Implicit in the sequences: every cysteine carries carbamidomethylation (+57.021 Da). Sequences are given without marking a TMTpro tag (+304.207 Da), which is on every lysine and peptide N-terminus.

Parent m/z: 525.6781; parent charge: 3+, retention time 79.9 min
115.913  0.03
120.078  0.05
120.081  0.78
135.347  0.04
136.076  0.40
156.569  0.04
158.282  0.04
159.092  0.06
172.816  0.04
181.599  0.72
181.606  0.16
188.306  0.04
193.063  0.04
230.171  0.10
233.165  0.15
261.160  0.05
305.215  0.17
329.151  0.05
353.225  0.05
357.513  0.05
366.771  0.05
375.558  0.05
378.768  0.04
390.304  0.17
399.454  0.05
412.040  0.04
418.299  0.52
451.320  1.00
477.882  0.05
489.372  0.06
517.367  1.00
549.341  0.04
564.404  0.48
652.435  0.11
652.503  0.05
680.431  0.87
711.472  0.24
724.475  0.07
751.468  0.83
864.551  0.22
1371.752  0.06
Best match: LVYAIFLK
P(correct): 0.99
Runners-up: n/a
Chemical formula: C66[13C]14H129N11[15N]4O16; Explained intensity: 78%; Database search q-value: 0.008; Protein match: Plasma alpha-L-fucosidase (Fuca2, Q99KR8); Neutral mass: 1574.012 Da; Order taken from the database: none
Peak annotations: 120.081 [imm. F]; 136.076 [imm. Y]; 233.165 [internal IF-CO]; 261.160 [internal IF]; 305.215 [intact tag]; 390.304 [a1]; 418.299 [b1]; 451.320 [y1]; 489.372 [a2]; 517.367 [b2]; 564.404 [y2]; 652.435 [a3]; 680.431 [b3]; 711.472 [y3]; 751.468 [b4]; 864.551 [b5]

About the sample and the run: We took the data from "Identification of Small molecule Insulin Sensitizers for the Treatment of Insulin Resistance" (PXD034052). Species of origin: Mus musculus. The study develops a luminescence-based high-throughput assay for GLUT4 translocation and identifies a small-molecule insulin sensitizer that acts through Unc119 proteins, independently of PPAR. Proteomics samples were TMTpro 16-plex labelled, pooled and fractionated, so each run holds a mix of conditions. Sample details: multiplex: pooled TMTpro-16plex channels of mixed experimental conditions. Enzyme: trypsin. Mass spectrometer Orbitrap Eclipse, fragmentation HCD.